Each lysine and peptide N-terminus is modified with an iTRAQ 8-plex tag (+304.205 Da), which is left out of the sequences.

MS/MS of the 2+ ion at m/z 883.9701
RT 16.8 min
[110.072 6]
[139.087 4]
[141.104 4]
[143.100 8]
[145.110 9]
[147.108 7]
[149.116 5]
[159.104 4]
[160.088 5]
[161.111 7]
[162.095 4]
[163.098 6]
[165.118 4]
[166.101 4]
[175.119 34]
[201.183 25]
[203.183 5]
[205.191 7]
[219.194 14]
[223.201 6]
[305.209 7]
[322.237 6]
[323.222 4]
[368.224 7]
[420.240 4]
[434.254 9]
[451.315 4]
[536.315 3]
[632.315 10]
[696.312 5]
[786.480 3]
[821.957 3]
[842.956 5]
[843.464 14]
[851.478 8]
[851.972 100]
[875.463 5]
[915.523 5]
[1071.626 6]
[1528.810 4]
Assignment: EM[Oxidation]DRETLINVAR
Certainty: 90%
Elemental formula: C66[13C]7H127N22[15N]O25S; Calculated monoisotopic mass: 1765.9299 Da; Share of listed intensity explained: 49%
Annotation:
175.12	y(1)
305.21	whole tag
434.25	b(1)
536.32	y(9)(2+)
632.32	b(3)-64
696.31	b(3)
786.48	y(7)
851.97	p-64(2+)
875.46	p-17(2+)
915.52	y(8)
1071.63	y(9)

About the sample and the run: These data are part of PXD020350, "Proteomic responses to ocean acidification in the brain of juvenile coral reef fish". The material is from Acanthochromis polyacanthus. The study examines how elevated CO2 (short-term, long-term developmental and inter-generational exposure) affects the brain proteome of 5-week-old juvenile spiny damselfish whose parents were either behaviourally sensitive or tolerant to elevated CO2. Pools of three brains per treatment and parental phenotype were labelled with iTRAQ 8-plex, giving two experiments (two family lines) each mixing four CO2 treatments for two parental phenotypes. Sample conditions: material: whole brain; time: juvenile, 5 weeks old; extract: protein, tryptic peptides, SCX fractionated; mixed channels: control and elevated CO2 (short-term, long-term, inter-generational) for sensitive and tolerant parental phenotypes. enzyme=trypsin. Measurements were performed with Q Exactive HF as the instrument.